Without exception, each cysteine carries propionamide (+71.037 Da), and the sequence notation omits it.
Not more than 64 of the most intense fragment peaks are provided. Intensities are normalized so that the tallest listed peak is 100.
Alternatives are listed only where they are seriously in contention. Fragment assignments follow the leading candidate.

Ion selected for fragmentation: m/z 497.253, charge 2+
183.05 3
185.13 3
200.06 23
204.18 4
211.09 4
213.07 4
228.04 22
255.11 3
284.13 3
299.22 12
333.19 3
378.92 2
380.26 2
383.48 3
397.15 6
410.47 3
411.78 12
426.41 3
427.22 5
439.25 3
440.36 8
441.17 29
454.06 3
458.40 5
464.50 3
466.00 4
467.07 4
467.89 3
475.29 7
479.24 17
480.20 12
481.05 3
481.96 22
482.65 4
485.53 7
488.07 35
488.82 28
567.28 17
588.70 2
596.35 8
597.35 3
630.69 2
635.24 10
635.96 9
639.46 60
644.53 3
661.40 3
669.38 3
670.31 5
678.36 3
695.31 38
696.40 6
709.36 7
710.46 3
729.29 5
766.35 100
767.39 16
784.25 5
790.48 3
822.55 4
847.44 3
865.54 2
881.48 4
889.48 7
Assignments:
204.18	y2
333.19	y3
567.28	y5
284.13	y5++
695.31	y6
766.35	y7
228.04	b2
299.22	b3
427.22	b4
661.40	b6
790.48	b7
847.44	b8
479.24	y4-NH3
678.36	y6-NH3
211.09	b2-NH3
200.06	a2
488.07	precursor-H2O++
696.40	y6 13C
767.39	y7 13C
Best candidate: NLAQAYEGK
Est. probability: 0.99
Elemental formula: C43H68N12O15; Calculated monoisotopic mass: 992.4927 Da; Precursor neutral mass: 992.491 Da

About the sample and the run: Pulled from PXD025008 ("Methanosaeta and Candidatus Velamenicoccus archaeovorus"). Recorded for this sample: run type: fraction series; organism: Methanosaeta and Candidatus Velamenicoccus archaeovorus (enrichment culture); material: cells; medium: methanogenic medium with limonene as carbon source; fraction: gel slice 02. The digestion used trypsin. The instrument was LTQ Orbitrap Velos, and the fragmentation method was CID. Fragment m/z values are accurate only to about 0.5.